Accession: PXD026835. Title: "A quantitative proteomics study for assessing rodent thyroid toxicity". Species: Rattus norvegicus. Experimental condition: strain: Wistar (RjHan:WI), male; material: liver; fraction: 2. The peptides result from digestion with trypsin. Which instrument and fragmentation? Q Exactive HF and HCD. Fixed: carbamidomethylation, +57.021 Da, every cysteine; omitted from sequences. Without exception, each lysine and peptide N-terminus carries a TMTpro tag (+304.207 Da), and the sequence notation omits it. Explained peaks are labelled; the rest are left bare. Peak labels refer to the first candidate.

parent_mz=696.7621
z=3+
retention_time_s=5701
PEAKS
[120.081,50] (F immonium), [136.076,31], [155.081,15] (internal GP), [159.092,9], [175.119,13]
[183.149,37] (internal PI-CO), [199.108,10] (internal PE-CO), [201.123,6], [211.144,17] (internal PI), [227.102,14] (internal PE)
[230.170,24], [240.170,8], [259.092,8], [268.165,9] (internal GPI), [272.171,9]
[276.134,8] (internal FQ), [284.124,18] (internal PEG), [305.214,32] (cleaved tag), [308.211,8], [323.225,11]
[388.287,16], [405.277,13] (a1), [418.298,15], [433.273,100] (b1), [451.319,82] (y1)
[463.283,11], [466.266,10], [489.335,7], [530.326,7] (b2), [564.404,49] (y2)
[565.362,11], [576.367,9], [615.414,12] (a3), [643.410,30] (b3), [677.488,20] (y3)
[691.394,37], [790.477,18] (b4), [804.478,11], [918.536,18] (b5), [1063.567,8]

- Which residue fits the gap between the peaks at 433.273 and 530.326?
  Difference 97.053, in line with proline (P) (residue mass 97.053).

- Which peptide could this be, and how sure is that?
  QPIFQPEGPIILK (0.99)